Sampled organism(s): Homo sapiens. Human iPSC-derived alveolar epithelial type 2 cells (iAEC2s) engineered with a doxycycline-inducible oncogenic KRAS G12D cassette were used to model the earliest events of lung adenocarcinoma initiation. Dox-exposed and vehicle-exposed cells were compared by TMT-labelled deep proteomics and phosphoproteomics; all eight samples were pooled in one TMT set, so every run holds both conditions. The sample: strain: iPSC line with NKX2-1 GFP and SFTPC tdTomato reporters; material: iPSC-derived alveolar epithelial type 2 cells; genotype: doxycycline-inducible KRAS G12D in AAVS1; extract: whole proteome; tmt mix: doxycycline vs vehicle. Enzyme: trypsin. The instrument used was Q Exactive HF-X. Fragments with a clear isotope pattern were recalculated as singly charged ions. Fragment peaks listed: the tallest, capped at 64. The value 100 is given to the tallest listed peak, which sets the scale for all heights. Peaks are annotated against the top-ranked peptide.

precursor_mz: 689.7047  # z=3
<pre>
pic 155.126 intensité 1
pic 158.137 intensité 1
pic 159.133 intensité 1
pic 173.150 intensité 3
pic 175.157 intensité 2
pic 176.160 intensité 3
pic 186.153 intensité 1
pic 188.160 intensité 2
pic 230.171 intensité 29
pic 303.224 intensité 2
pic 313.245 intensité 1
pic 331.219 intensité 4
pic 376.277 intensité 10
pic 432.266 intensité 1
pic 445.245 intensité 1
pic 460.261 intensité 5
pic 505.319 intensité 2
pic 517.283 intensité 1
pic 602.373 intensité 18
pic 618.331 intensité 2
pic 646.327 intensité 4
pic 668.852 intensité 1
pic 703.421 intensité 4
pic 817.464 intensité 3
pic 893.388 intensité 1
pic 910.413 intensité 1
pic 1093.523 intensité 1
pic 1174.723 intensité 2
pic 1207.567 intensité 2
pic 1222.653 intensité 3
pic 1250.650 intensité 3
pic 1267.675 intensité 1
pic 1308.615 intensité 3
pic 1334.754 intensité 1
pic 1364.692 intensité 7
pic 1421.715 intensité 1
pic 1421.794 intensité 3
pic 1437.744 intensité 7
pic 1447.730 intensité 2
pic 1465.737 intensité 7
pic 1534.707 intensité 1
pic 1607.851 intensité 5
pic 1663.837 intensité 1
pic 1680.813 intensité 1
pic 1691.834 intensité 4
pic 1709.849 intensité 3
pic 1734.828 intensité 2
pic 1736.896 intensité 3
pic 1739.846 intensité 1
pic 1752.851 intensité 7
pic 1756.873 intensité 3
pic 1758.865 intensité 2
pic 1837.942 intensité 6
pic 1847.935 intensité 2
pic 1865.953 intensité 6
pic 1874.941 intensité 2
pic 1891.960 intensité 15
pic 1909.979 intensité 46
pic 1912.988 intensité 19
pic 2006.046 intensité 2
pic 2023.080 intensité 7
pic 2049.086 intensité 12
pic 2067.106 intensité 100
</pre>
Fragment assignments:
m/z 376.277: y1
m/z 505.319: y2
m/z 602.373: y3
m/z 703.421: y4
m/z 817.464: y5
m/z 1174.723: y6
m/z 1334.754: y7
m/z 1421.794: y8
m/z 1607.851: y10
m/z 1736.896: y11
m/z 331.219: b1
m/z 460.261: b2
m/z 517.283: b3
m/z 646.327: b4
m/z 893.388: b6
m/z 1250.650: b7
m/z 1364.692: b8
m/z 1465.737: b9
m/z 1691.834: b11
m/z 1447.730: b9-H2O
m/z 303.224: a1
m/z 432.266: a2
m/z 618.331: a4
m/z 1222.653: a7
m/z 1437.744: a9
m/z 1663.837: a11
m/z 2067.106: parent
m/z 230.171: whole tag
Best hit: [TMT6plex]-TEGESC[Carbamidomethyl]K[TMT6plex]NTPEK[TMT6plex] - high
Precursor error: +0.0 ppm
Backbone bonds with an ion: 11 of 11
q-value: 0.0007
From protein: Serotransferrin (TF, Q29443)
Taxon: Bos taurus